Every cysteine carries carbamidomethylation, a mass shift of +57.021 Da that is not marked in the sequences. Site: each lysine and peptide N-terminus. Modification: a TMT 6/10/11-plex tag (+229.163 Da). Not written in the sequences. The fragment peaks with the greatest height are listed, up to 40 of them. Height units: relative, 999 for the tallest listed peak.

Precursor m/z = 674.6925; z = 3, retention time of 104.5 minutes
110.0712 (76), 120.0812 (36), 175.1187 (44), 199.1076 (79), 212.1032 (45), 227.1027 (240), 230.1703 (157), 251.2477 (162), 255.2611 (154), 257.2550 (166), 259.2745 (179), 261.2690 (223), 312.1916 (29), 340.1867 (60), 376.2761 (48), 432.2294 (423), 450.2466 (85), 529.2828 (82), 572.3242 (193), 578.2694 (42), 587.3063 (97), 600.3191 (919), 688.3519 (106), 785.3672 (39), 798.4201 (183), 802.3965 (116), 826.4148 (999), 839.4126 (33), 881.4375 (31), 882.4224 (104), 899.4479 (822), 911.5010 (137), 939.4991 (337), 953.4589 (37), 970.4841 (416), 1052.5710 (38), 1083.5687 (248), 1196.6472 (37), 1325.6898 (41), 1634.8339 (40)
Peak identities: y(1) (175.1187); y(4) (450.2466); y(5) (587.3063); y(6) (688.3519); y(7) (802.3965); y(8) (899.4479); y(9) (970.4841); y(10) (1083.5687); y(11) (1196.6472); y(12) (1325.6898); b(2) (432.2294); b(3) (529.2828); b(4) (600.3191); b(6) (826.4148); b(7) (939.4991); y(7)-NH3 (785.3672); y(8)-H2O (881.4375); y(8)-NH3 (882.4224); y(9)-NH3 (953.4589); a(4) (572.3242); a(6) (798.4201); a(7) (911.5010); int. PE-CO (199.1076); int. PN (212.1032); int. PE (227.1027); int. PEI (340.1867); int. PNTHGA (578.2694); Imm-H (110.0712); Imm-F (120.0812); whole tag (230.1703)
Match: SDPAPEIIAPNTHGAFR
Confidence: 99%
PTMs: only the fixed ones; Theoretical neutral mass: 2021.0533 Da; Mass error: +1.2 ppm; Matched intensity: 85%; Bond coverage: 13 of 16; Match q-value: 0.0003; Protein match: VWFA domain-containing protein (MGAL_10B079265, A0A8B6FVB6); Measured neutral mass: 2021.056 Da; Residues the ladder does not order: S1-D2, G14-F16

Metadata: The sample analysed here came from Mytilus galloprovincialis. Sample conditions: run type: fraction series; material: gills; mixed conditions: control, solvent control (acetone) and TDCPP 10 µg/L at 7 and 28 days; extract: high pH reversed-phase peptide fraction; fraction: fraction 4. Digestion: trypsin. Instrument of acquisition: LTQ Orbitrap Elite.